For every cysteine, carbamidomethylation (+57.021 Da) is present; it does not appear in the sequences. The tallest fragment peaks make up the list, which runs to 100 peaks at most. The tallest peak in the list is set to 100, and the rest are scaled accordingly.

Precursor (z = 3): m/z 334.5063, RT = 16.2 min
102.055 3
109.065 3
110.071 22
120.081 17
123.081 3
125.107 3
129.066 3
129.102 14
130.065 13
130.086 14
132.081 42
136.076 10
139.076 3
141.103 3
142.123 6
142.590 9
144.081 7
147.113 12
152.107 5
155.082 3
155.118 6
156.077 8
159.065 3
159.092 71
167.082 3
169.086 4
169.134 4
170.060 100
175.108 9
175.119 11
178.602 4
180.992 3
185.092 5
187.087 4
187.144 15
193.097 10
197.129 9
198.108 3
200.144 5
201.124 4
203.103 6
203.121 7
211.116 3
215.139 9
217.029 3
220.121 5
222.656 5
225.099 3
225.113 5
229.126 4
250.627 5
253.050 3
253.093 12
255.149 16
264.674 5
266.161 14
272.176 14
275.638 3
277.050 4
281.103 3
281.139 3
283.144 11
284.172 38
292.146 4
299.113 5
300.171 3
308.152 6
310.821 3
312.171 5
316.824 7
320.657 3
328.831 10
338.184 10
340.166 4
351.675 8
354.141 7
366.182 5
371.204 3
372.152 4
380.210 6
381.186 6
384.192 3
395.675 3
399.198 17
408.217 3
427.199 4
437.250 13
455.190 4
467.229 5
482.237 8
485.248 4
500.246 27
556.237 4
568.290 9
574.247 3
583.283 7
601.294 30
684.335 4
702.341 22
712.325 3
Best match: WLTTTDHK
Confidence: firm
Precursor error: -0.7 ppm | Backbone bonds with an ion: 7 of 7 | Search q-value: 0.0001 | Neutral mass: 1000.497 Da | Residues the ladder does not order: none
Identified fragments: 159.092 (Imm-W), 284.172 (y2), 601.294 (y5), 500.246 (y4), 702.341 (y6), 110.071 (Imm-H), 399.198 (y3), 130.086 (y1-NH3), 129.102 (y1-H2O), 272.176 (a2), 266.161 (y2-H2O), 147.113 (y1), 328.831 (precursor-NH3+++), 142.590 (y2++), 482.237 (y4-H2O), 351.675 (y6++), 583.283 (y5-H2O), 354.141 (int TDH), 381.186 (y3-H2O), 250.627 (y4++), 455.190 (int TTDH), 292.146 (y5-H2O++), 684.335 (y6-H2O), 300.171 (b2), 408.217 (y7++)

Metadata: The digestion used trypsin. How were the spectra acquired? On Orbitrap Exploris 480, using HCD.